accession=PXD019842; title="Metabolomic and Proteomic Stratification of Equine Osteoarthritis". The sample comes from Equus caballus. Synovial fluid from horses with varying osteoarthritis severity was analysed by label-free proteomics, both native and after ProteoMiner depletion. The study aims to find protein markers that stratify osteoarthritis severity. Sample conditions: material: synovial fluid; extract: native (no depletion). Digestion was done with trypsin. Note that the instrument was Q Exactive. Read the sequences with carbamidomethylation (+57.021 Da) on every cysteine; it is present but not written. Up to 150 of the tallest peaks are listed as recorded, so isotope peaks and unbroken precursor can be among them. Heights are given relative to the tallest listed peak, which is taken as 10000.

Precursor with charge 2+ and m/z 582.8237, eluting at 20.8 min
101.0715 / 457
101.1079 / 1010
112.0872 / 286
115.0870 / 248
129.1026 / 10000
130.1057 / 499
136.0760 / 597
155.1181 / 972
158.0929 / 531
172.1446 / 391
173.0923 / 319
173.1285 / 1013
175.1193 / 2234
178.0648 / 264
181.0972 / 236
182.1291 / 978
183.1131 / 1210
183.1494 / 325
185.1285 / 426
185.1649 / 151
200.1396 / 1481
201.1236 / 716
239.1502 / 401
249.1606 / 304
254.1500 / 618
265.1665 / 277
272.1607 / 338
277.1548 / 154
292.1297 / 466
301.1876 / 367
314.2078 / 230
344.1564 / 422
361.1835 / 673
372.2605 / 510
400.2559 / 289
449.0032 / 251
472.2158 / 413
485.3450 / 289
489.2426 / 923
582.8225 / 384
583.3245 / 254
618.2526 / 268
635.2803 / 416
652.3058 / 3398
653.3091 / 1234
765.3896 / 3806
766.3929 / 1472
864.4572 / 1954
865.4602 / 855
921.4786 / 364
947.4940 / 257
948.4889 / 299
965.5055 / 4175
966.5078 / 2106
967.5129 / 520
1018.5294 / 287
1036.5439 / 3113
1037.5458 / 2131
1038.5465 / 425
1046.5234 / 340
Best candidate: KATVIYQGER
Confidence in the match: 99%
Mods: none
Elemental formula: C51H85N15O16
Theoretical neutral mass: 1163.6299 Da
Error: +2.6 ppm
Share of listed intensity explained: 74%
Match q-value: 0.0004
From protein: Beta-2-glycoprotein 1 (APOH, F6Z041)
Residues: 270-279
Organism: Equus caballus
Neutral mass: 1163.633 Da
Stretches of unproven order: G8-E9
Assignments: 101.0715 imm. Q, 101.1079 a1, 112.0872 imm. R-NH3, 136.0760 imm. Y, 158.0929 y1-NH3, 172.1446 a2, 173.0923 int(AT), 173.1285 int(TV-CO), 175.1193 y1, 182.1291 b2-H2O, 183.1131 b2-NH3, 200.1396 b2, 201.1236 int(TV), 249.1606 int(IY-CO), 254.1500 int(ATV-H2O), 272.1607 int(ATV), 277.1548 int(IY), 292.1297 int(YQ), 301.1876 b3, 314.2078 int(TVI), 344.1564 y3-NH3, 361.1835 y3, 372.2605 a4, 400.2559 b4, 472.2158 y4-NH3, 489.2426 y4, 582.8225 parent²⁺, 583.3245 parent²⁺ isotope, 635.2803 y5-NH3, 652.3058 y5, 653.3091 y5 isotope, 765.3896 y6, 766.3929 y6 isotope, 864.4572 y7, 865.4602 y7 isotope, 947.4940 y8-H2O, 948.4889 y8-H2O isotope, 965.5055 y8, 966.5078 y8 isotope, 967.5129 y8 2nd isotope, 1018.5294 y9-H2O, 1036.5439 y9, 1037.5458 y9 isotope, 1038.5465 y9 2nd isotope